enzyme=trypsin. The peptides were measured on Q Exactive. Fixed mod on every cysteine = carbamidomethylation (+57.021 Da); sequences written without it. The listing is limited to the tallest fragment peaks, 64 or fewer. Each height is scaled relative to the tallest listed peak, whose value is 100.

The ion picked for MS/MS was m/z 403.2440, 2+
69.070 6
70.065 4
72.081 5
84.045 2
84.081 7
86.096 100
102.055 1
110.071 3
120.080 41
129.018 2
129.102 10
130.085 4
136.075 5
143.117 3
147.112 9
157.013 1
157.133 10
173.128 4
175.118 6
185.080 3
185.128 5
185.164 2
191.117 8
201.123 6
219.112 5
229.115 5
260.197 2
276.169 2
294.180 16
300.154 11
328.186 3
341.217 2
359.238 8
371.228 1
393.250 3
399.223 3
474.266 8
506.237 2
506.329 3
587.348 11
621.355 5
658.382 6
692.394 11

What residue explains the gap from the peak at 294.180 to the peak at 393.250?
For a gap of 99.070, the match is valine (V), with residue mass 99.068.

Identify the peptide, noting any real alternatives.
IADLVFK [0.98]

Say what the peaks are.
72.081 [immonium V], 84.081 [immonium K-NH3], 86.096 [immonium L/I], 120.080 [immonium F], 129.102 [y1-H2O], 130.085 [y1-NH3], 147.112 [y1], 157.133 [a2], 185.128 [b2], 276.169 [y2-H2O], 294.180 [y2], 300.154 [b3], 328.186 [int(DLV)], 393.250 [y3], 399.223 [int(ADLV)], 506.329 [y4], 621.355 [y5], 692.394 [y6]

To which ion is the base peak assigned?
It is immonium L/I at m/z 86.096: the immonium ion of leucine or isoleucine.